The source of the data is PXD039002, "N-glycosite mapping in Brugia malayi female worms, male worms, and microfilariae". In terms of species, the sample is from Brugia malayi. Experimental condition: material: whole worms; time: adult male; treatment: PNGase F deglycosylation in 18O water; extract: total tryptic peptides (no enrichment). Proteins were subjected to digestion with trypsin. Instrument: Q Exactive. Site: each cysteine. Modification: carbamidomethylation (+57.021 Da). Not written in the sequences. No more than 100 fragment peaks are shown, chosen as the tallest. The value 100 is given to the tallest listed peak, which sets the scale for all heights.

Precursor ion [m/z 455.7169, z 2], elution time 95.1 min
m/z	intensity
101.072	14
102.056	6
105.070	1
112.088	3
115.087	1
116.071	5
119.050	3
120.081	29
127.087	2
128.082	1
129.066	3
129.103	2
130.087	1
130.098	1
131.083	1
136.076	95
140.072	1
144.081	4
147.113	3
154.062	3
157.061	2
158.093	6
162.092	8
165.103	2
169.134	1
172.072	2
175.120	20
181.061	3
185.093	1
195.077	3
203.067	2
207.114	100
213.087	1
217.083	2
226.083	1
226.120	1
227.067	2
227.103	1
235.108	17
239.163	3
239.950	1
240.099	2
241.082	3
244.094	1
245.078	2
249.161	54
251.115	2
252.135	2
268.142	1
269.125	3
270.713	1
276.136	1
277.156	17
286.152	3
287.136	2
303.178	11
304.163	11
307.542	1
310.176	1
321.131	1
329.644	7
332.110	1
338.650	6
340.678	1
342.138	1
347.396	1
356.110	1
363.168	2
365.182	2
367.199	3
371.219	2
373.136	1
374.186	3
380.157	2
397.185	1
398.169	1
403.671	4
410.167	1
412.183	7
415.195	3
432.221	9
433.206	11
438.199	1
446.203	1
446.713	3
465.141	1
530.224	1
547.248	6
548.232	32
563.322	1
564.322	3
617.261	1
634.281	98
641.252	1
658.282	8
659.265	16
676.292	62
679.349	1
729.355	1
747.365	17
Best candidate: YLSDEQR 0.99
Chemical formula: C38H59N11O15 | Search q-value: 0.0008 | Stretches of unproven order: none
Marked peaks: 634.281 (y5) | 136.076 (imm Y) | 249.161 (a2) | 175.120 (y1) | 747.365 (y6) | 277.156 (b2) | 101.072 (imm Q) | 303.178 (y2) | 432.221 (y3) | 102.056 (imm E) | 547.248 (y4) | 158.093 (y1-NH3) | 446.713 (precursor-H2O²⁺) | 286.152 (y2-NH3) | 415.195 (y3-NH3) | 112.088 (imm R-NH3) | 374.186 (y6²⁺) | 203.067 (int(SD)) | 227.067 (int(DE-H2O)) | 365.182 (y6-H2O²⁺) | 217.083 (int(DE-CO)) | 245.078 (int(DE)) | 332.110 (int(SDE)) | 530.224 (y4-NH3) | 729.355 (y6-H2O) | 373.136 (int(DEQ))
Further peaks fit a co-eluting peptide: SFQDEER (2+, m/z 455.70): 235.108 (b2) | 304.163 (y2) | 363.168 (b3) | 433.206 (y3) | 548.232 (y4) | 676.292 (y5)